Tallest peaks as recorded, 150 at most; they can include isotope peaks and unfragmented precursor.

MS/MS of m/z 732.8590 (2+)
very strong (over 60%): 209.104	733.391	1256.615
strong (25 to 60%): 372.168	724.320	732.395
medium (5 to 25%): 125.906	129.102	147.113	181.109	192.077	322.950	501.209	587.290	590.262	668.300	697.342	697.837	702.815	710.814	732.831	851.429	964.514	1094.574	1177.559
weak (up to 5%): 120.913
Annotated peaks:
y_1 +K	147.113
y_8	851.429
y_9 +L	964.514
y_11 +YE	1256.615
y_12^2 +H	697.342
b_2 +AH	209.104
b_3 +Y	372.168
b_4 +E	501.209
y_1-18	129.102
a_2	181.109
ID: AHYELAQYEAAAK, probability 99%
Modified residues: none
Formula: C66H97N17O21
Calculated mass: 1463.7045 Da
Mass error: -0.7 ppm
Share of listed intensity explained: 52%

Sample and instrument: Species listed for the study: Spodoptera frugiperda and Trichoplusia ni. Sample details: strain: High Five; material: cells; extract: tryptic peptides, high pH reversed-phase prefractionated; method: MaxQuant Andromeda peak list, HCD FTMS. Digested with trypsin. Fragment m/z values are singly charged equivalents where a charge could be assigned, and as recorded otherwise.